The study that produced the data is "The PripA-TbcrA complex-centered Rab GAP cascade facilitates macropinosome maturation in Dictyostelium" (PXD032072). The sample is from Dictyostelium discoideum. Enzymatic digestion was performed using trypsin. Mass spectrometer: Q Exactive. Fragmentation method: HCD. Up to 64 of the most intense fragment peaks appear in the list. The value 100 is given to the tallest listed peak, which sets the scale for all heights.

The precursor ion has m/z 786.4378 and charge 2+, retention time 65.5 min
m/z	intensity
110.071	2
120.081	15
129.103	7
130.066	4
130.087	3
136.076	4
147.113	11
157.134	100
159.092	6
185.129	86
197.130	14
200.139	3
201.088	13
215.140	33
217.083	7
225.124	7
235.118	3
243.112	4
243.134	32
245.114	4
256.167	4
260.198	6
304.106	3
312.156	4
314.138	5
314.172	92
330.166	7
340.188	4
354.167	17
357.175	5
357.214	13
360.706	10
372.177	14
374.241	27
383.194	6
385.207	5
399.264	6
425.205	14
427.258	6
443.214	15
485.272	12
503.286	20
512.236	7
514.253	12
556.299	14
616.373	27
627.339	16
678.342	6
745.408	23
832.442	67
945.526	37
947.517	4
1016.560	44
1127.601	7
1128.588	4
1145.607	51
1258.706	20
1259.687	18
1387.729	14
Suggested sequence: AIEIEALSEIENLK
Confidence in the match: almost certain
Other candidates: none close
Modifications: none; Formula: C69H118N16O25; Monoisotopic mass: 1570.8454 Da; Bonds covered: 12 of 13; From protein: Major vault protein beta (mvpB, P54659); Protein positions: 736-749; Neutral mass: 1570.861 Da
Identified fragments: 147.113 = y1 +K; 260.198 = y2 +L; 374.241 = y3 +N; 503.286 = y4 +E; 616.373 = y5 +I; 745.408 = y6 +E; 832.442 = y7 +S; 945.526 = y8 +L; 1016.560 = y9 +A; 1145.607 = y10 +E; 1387.729 = y12 +EI; 185.129 = b2 +AI; 314.172 = b3 +E; 427.258 = b4 +I; 556.299 = b5 +E; 627.339 = b6 +A; 129.103 = y1-18; 130.087 = y1-17; 357.214 = y3-17; 485.272 = y4-18; 1127.601 = y10-18; 1128.588 = y10-17; 157.134 = a2; 399.264 = a4; 201.088 = int EA; 215.140 = int IE-28; 217.083 = int SE; 225.124 = int IE-18; 243.134 = int IE; 312.156 = int LSE-18; 330.166 = int LSE; 354.167 = int EIE-18; 357.175 = int IEN; 372.177 = int EIE; 443.214 = int EIEA